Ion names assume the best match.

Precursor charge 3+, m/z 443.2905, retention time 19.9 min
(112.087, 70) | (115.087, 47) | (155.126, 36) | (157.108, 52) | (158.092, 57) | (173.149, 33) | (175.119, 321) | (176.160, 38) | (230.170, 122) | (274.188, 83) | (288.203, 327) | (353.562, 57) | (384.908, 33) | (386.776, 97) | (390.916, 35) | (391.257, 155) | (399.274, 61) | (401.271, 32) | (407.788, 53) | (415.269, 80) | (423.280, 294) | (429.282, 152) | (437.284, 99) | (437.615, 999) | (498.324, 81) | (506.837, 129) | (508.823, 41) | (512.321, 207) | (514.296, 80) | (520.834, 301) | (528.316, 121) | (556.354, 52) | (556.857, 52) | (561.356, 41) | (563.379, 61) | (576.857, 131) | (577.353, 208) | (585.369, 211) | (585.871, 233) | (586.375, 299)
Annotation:
y1 +R 175.119
y2 +L 288.203
y4 +PE 514.296
b3 2+ +(+229.16)-AK(+229.16)R 407.788
b5 2+ +PE 520.834
y1-H2O 157.108
y1-NH3 158.092
b3-NH3 2+ 399.274
b5-NH3 2+ 512.321
p-H2O 3+ 437.284
p-NH3 3+ 437.615
imm(R-NH3) 112.087
cleaved tag 230.170
Best hit: (+229.16)-AK(+229.16)RPELR
Probability: 0.85
Other possibilities: anything else 0.15
Mass error: -0.4 ppm
Matched intensity: 49%
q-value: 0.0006
Neutral mass: 1326.850 Da

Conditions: Source species: Mus musculus. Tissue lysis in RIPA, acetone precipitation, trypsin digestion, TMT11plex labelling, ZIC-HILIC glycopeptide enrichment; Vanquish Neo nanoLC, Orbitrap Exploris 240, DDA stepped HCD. The sample: strain: C57BL/6N; sex: male and female mixed in TMT set. The proteins underwent trypsin digestion. Fragment spectra were generated by HCD and measured on Orbitrap Exploris 240.